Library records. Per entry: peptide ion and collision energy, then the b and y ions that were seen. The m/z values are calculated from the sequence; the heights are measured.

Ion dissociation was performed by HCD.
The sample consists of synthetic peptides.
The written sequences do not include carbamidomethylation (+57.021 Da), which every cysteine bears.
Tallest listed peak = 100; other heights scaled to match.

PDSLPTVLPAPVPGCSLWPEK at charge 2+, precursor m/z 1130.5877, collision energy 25
213.087[1] b2
300.119[3] b3
373.208[16] y3
413.203[10] b4
510.256[2] b5
559.287[3] y4
611.304[2] b6
710.372[20] b7
719.363[2] y13^2
759.404[1] y6
775.905[1] y14^2
823.456[40] b8
919.434[1] y7
920.509[1] b9
924.490[30] y17^2
981.032[3] y18^2
991.546[6] b10
1024.548[1] y19^2
1073.508[21] y9
1187.667[9] b12
1269.630[13] y11
1340.667[4] y12
1437.719[100] y13
1550.804[31] y14
1649.872[2] y15
1701.888[2] b17
1750.920[2] y16
1847.972[10] y17
1887.967[6] b18

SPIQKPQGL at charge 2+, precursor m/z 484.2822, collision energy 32
132.102[17] y1
185.092[55] b2
189.123[11] y2
298.176[8] b3
317.182[5] y3
414.235[100] y4
440.766[55] y8^2
542.330[40] y5
670.388[54] y6
779.441[6] b7
783.472[45] y7

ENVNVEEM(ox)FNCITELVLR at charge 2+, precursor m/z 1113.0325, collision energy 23
175.119[46] y1
244.093[9] b2
288.203[100] y2
343.161[14] b3
387.271[72] y3
457.204[26] b4
500.355[54] y4
556.273[82] b5
629.398[32] y5
685.315[39] b6
730.446[76] y6
814.358[19] b7
835.400[7] y13^2
843.530[23] y7
884.934[12] y14^2
941.956[60] y15^2
961.393[17] b8
991.490[40] y16^2
1003.560[38] y8
1108.462[24] b9
1117.603[58] y9
1222.505[13] b10
1264.672[46] y10
1382.535[4] b11
1411.707[41] y11
1495.619[10] b12
1540.750[43] y12
1669.792[54] y13
1768.861[3] y14
1838.794[4] b15
1882.904[3] y15

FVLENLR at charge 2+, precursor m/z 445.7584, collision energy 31
175.119[4] y1
247.144[16] b2
288.203[2] y2
322.690[2] y5^2
360.228[1] b3
372.224[1] y6^2
402.246[9] y3
531.289[20] y4
644.373[100] y5
743.441[11] y6

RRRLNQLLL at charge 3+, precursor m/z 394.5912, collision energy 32
132.102[87] y1
245.186[10] y2
348.722[18] b5^2
412.752[100] b6^2
469.294[54] b7^2
525.836[13] b8^2

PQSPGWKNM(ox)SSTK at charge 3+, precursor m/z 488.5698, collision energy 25
147.113[7] y1
226.119[39] b2
248.160[3] y2
313.151[18] b3
335.193[2] y3
342.155[3] y6^2
391.203[1] b7^2
406.203[8] y7^2
422.225[4] y4
448.225[2] b8^2
499.242[3] y8^2
521.742[1] b9^2
527.753[5] y9^2
565.258[1] b10^2
569.260[3] y5
576.279[42] y10^2
608.774[1] b11^2
619.795[100] y11^2
653.304[10] b6
659.298[2] b12^2
683.303[20] y6
683.825[25] y12^2
781.399[2] b7
811.398[4] y7
997.477[1] y8
1054.499[1] y9
1151.551[1] y10

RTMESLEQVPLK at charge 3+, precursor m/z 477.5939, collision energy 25
147.113[37] y1
260.197[7] y2
303.139[4] b5^2
357.250[76] y3
389.197[13] b3
413.755[7] y7^2
456.318[18] y4
518.239[36] b4
584.377[45] y5
587.313[6] y10^2
605.271[100] b5
637.837[54] y11^2
713.419[100] y6
718.355[50] b6
826.503[12] y7
847.398[11] b7
975.456[11] b8

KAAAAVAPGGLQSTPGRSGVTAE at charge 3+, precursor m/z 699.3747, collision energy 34
148.060[24] y1
200.139[4] b2
219.098[17] y2
320.145[6] y3
342.214[11] b4
397.730[5] b10^2
413.251[13] b5
437.225[7] y9^2
512.319[28] b6
583.356[47] b7
737.430[8] b9
794.452[44] b10
873.442[100] y9
888.989[3] b20^2
907.536[22] b11
974.490[12] y10
1035.595[4] b12
1061.522[27] y11
1189.581[5] y12

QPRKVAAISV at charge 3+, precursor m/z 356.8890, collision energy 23
118.086[100] y1
205.118[83] y2
318.202[6] y3
376.232[5] b7^2
389.239[3] y4
432.774[7] b8^2
476.290[30] b9^2
609.383[3] b5
680.420[5] b6
751.457[10] b7

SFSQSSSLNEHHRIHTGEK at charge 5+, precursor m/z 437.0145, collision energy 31
147.113[40] y1
235.108[68] b2
276.155[7] y2
322.140[15] b3
333.177[19] y3
372.200[9] y9^3
415.215[2] y10^3
420.738[15] y7^2
434.225[33] y4
450.198[3] b4
453.229[34] y11^3
489.267[61] y8^2
490.924[31] y12^3
519.934[64] y13^3
537.594[8] b14^3
548.945[23] y14^3
557.797[58] y9^2
571.283[16] y5
577.956[3] y15^3
622.318[28] y10^2
679.340[100] y11^2
684.367[11] y6
735.882[30] y12^2
779.398[24] y13^2
805.887[3] b14^2
822.914[9] y14^2
840.469[10] y7
977.528[11] y8

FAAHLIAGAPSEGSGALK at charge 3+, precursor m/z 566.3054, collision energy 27
147.113[4] y1
219.113[1] b2
260.197[2] y2
331.234[1] y3
391.221[2] b8^2
423.222[100] y9^2
426.740[1] b9^2
427.209[1] b4
458.740[2] y10^2
475.287[1] y5
518.782[1] b11^2
522.770[1] y12^2
532.309[12] y6
540.293[7] b5
653.377[7] b6
661.352[10] y7
724.414[4] b7
748.384[20] y8
781.436[17] b8
845.436[27] y9
852.473[34] b9
916.473[1] y10
973.495[1] y11

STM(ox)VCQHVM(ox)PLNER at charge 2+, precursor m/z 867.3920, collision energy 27
175.119[13] y1
418.204[11] y3
435.191[11] b4
628.341[100] y5
650.300[16] y10^2
775.377[61] y6
860.339[36] b7
874.445[40] y7
959.407[43] b8
1011.504[46] y8
1106.443[59] b9
1299.593[16] y10